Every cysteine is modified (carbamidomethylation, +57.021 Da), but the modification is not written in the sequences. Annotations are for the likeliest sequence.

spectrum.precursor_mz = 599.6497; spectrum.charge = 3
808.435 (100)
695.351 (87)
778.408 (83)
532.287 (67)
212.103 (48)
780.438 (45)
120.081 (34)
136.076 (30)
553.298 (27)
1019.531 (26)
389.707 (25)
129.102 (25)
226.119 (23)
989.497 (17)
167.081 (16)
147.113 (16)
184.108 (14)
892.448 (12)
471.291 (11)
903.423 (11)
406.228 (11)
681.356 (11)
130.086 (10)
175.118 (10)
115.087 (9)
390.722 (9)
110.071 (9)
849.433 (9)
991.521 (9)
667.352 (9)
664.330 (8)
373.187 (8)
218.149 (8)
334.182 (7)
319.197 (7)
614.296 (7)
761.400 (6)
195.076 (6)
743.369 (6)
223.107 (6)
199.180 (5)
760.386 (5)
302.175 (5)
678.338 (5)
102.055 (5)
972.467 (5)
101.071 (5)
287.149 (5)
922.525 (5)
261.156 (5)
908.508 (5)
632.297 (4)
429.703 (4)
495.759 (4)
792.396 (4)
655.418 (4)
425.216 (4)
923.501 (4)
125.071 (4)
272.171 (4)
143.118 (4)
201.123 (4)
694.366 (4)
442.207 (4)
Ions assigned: 808.44 b6, 695.35 b5, 778.41 y7, 532.29 b4, 212.10 internal-PN, 780.44 a6, 120.08 Imm-F, 136.08 Imm-Y, 553.30 y5, 1019.53 b8, 389.71 y7++, 129.10 y1-H2O, 226.12 internal-PQ, 989.50 y9, 147.11 y1, 184.11 internal-PN-CO, 892.45 y8, 406.23 y4, 681.36 y6, 130.09 y1-NH3, 667.35 a5, 664.33 y6-NH3, 373.19 internal-PQF, 218.15 y2, 319.20 y3, 302.18 y3-NH3, 972.47 y9-NH3, 101.07 Imm-Q, 287.15 b2-NH3, 201.12 y2-NH3
Peptide: FRLDYLPNPQFSTAK
Match confidence: 99%
Monoisotopic mass: 1795.9257 Da
Error: +0.9 ppm
Explained intensity: 78%

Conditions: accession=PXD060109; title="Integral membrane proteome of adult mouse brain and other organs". Sample origin: Mus musculus. Sample conditions: genotype: wild type; material: forebrain; extract: integral membrane fraction (carbonate-extracted); time: adult. Digestion: trypsin.